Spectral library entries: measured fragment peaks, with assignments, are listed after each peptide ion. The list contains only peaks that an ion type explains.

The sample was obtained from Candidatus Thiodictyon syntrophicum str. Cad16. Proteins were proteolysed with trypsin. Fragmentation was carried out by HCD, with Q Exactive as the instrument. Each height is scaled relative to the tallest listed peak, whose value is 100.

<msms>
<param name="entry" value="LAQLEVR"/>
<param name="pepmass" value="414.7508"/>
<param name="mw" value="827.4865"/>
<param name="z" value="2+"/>
<mz_values>157.133 158.092 175.119 185.128 200.103 225.123 243.133 257.161 274.187 313.187 313.684 322.690 385.220 403.229 516.314 626.360 627.345 644.372 715.409</mz_values>
<intensity_values>55 3 37 26 10 2 6 6 62 6 62 3 5 37 85 24 28 100 91</intensity_values>
<label>"a2" "y1-NH3" "y1" "b2" "internal AQ" "internal LE-H2O" "internal LE" "y2-NH3" "y2" "b3" "y5-H2O++" "y5++" "y3-H2O" "y3" "y4" "y5-H2O" "y5-NH3" "y5" "y6"</label>
</msms>
ID confidence: near certain, 99%

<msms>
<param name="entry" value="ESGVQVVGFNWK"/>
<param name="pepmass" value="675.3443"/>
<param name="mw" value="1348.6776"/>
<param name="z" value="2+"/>
<mz_values>129.102 147.113 159.092 256.093 274.103 285.157 319.140 333.193 355.161 447.235 483.219 582.289 594.304 651.327 750.393 849.461 960.497 977.523</mz_values>
<intensity_values>32 10 11 8 17 7 8 11 36 28 11 10 9 82 100 83 36 34</intensity_values>
<label>"y1-H2O" "y1" "immonium W" "b3-H2O" "b3" "internal GVQ" "internal GFN" "y2" "b4-H2O" "y3" "b5-H2O" "b6-H2O" "y4" "y5" "y6" "y7" "y8-NH3" "y8"</label>
</msms>
ID confidence: near certain, 99%

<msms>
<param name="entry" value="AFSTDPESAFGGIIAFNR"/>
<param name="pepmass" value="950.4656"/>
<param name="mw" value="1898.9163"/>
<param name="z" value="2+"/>
<mz_values>120.081 175.119 191.118 199.108 217.097 219.113 227.103 235.108 272.135 286.103 288.134 289.162 296.124 304.114 306.145 314.134 385.172 389.182 436.230 451.182 504.209 507.268 522.220 532.240 620.351 680.853 689.858 733.436 748.320 790.458 830.454 835.348 847.478 888.371 906.379 994.547 1065.583 1152.615 1281.658 1360.696 1361.698 1378.712 1493.751 1594.781 1681.816</mz_values>
<intensity_values>29 10 42 12 2 38 17 5 3 19 9 13 6 15 15 15 5 7 19 5 10 37 9 7 27 8 23 5 6 13 2 5 58 3 4 57 31 36 11 2 2 100 10 6 2</intensity_values>
<label>"immonium F" "y1" "a2" "internal PE-CO" "internal FS-H2O" "b2" "internal PE" "internal FS" "y2-NH3" "internal STD-H2O" "b3-H2O" "y2" "internal TDP-H2O" "internal STD" "b3" "internal TDP" "internal PESA" "b4-H2O" "y3" "internal FSTD" "b5-H2O" "y4" "b5" "internal PESAF" "y5" "y13-H2O++" "y13++" "y6" "b7" "y7" "y8-NH3" "b8" "y8" "b9-H2O" "b9" "y9" "y10" "y11" "y12" "y13-H2O" "y13-H2O iso1" "y13" "y14" "y15" "y16"</label>
</msms>
ID confidence: near certain, 99%